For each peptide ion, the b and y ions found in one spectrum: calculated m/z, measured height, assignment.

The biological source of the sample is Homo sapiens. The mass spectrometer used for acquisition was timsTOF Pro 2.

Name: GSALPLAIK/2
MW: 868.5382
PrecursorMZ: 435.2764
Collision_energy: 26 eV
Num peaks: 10
216.098 21 b3
260.197 15 y2
331.234 9 y3
426.235 10 b5
444.318 14 y4
541.371 100 y5
610.356 9 b7
654.455 22 y6
725.492 31 y7
812.524 2 y8

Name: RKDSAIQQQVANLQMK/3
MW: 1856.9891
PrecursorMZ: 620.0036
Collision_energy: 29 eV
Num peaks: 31
400.225 33 b7++
400.230 36 b3
406.212 5 y3
464.254 58 b8++
466.255 12 y8++
487.262 20 b4
519.296 13 y4
528.283 67 b9++
530.284 50 y9++
558.299 36 b5
577.817 46 b10++
594.314 19 y10++
613.336 31 b11++
633.339 18 y5
670.357 40 b12++
671.383 96 b6
686.374 28 y12++
704.376 60 y6
726.900 34 b13++
729.890 26 y13++
790.929 27 b14++
799.442 39 b7
803.444 100 y7
851.451 10 y15++
856.449 27 b15++
927.501 69 b8
931.503 31 y8
1055.559 18 b9
1059.562 25 y9
1154.628 5 b10
1187.620 11 y10

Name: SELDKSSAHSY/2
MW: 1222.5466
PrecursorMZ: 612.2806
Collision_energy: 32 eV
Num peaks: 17
217.082 28 b2
269.113 29 y2
330.166 13 b3
406.172 30 y3
445.193 41 b4
477.209 21 y4
564.241 28 y5
573.288 12 b5
651.273 65 y6
660.320 19 b6
747.352 8 b7
779.368 63 y7
818.389 82 b8
894.395 100 y8
955.448 33 b9
1007.479 32 y9
1136.522 10 y10

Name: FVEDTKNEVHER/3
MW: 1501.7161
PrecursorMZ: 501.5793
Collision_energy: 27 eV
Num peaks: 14
247.144 23 b2
441.220 61 y3
506.762 37 y8++
540.289 13 y4
564.276 35 y9++
628.797 100 y10++
669.331 55 y5
678.331 37 y11++
783.374 50 y6
911.469 39 y7
1012.517 18 y8
1062.510 15 b9
1127.544 11 y9
1256.587 21 y10